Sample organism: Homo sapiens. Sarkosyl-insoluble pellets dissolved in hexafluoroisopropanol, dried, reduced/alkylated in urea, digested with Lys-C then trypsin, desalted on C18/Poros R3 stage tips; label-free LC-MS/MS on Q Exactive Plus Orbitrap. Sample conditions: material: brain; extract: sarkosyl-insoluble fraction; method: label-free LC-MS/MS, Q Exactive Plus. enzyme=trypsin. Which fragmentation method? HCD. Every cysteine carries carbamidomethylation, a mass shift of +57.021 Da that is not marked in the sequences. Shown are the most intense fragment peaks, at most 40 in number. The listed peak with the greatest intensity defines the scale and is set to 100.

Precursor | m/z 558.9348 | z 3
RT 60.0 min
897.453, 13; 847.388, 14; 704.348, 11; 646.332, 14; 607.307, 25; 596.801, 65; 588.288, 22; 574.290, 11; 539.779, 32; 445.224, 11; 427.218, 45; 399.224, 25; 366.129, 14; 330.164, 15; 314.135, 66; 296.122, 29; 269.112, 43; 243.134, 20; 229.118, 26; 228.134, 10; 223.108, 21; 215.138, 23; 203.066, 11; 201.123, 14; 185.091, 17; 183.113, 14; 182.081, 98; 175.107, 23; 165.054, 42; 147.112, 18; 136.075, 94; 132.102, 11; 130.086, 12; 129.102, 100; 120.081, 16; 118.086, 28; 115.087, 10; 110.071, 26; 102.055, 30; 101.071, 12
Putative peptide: KLLEAHEEQNVDSY
Est. probability: 90%
Formula: C72H111N19O27 | Monoisotopic mass: 1673.7897 Da | Error: -4.2 ppm | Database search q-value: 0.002 | From protein: Alpha-soluble NSF attachment protein (NAPA, P54920) | Observed mass: 1673.783 Da | Cleavage: one end was not made by the enzyme | Order taken from the database: K1-Q9
Identified fragments: Q immonium at 101.071, E immonium at 102.055, H immonium at 110.071, Y immonium at 136.075, y1 at 182.081, y2 at 269.112, y3-H2O at 366.129, b9(2+) at 539.779, b10-NH3(2+) at 588.288, b10(2+) at 596.801, b11(2+) at 646.332